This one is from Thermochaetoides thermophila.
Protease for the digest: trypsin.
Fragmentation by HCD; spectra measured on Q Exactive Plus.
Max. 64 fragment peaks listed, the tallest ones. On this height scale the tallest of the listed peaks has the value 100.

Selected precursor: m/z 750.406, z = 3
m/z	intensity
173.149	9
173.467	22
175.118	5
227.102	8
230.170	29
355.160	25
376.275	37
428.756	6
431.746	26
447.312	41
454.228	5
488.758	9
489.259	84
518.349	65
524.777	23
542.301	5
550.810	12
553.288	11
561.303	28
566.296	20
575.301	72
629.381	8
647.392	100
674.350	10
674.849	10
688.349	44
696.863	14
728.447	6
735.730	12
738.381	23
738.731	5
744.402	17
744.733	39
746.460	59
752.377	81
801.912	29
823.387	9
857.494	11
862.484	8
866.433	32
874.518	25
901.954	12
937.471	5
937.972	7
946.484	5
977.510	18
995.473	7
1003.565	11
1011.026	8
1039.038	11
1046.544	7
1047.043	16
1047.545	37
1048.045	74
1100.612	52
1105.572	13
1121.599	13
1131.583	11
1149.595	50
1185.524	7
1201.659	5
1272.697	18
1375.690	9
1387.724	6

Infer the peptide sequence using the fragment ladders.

At charge 3+, a precursor m/z of 750.406 gives a neutral mass of 2248.196 Da.

Reading the y ions from the C-terminus, with water plus a proton (19.018) as the start:
y1 376.275: +357.257 = K(+229.16)
y2 447.312: +71.037 = A
y3 518.349: +71.037 = A
y4 647.392: +129.043 = E
y5 746.460: +99.068 = V
y6 874.518: +128.058 = Q
y7 1003.565: +129.047 = E
y8 1100.612: +97.047 = P
y9 1201.659: +101.047 = T
y10 1272.697: +71.038 = A
y11 1387.724: +115.027 = D
Mass difference, last y ion to MH+: 861.48 = an unassigned stretch

b ions read from the N-terminal end; the starting point is a proton (1.007):
b? 862.484: +861.477 = an unassigned stretch
b? 977.510: +115.026 = D
b? 1149.595: +172.085 = possibly A + T
b? 1375.690: +226.095 = possibly E + P

Together the steps give [861.477]DATPEQVEAAK[+229.1629], with each open stretch written as its mass.

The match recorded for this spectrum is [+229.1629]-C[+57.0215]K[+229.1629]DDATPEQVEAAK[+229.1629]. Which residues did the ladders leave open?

Gap 861.477 -> [+229.1629]-C[+57.0215]K[+229.1629]D (861.478)
Peptide mass: 2248.198 Da (calculated).

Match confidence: secure, 99%
Fragment assignments:
| m/z | ion |
|---|---|
| 376.275 | y1 +K[+229.1629] |
| 447.312 | y2 +A |
| 518.349 | y3 +A |
| 647.392 | y4 +E |
| 746.460 | y5 +V |
| 874.518 | y6 +Q |
| 1003.565 | y7 +E |
| 1100.612 | y8 +P |
| 550.810 | y8^2+ |
| 1201.659 | y9 +T |
| 1272.697 | y10 +A |
| 1387.724 | y11 +D |
| 862.484 | b3 +[+229.1629]-C[+57.0215]K[+229.1629]D |
| 431.746 | b3^2+ |
| 977.510 | b4 +D |
| 489.259 | b4^2+ |
| 524.777 | b5^2+ +A |
| 1149.595 | b6 +T |
| 575.301 | b6^2+ |
| 1375.690 | b8 +PE |
| 688.349 | b8^2+ |
| 752.377 | b9^2+ +Q |
| 801.912 | b10^2+ +V |
| 866.433 | b11^2+ +E |
| 901.954 | b12^2+ +A |
| 937.471 | b13^2+ +A |
| 629.381 | y4-H2O |
| 728.447 | y5-H2O |
| 857.494 | y6-NH3 |
| 428.756 | y6-H2O^2+ |
| 542.301 | y8-NH3^2+ |
| 1131.583 | b6-H2O |
| 566.296 | b6-H2O^2+ |
| 1121.599 | a6 |
| 744.402 | precursor-H2O^3+ |
| 744.733 | precursor-NH3^3+ |
| 227.102 | int(PE) |
| 355.160 | int(PEQ) |
| 454.228 | int(PEQV) |
| 230.170 | tag ion |
| 937.972 | b13^2+ isotope |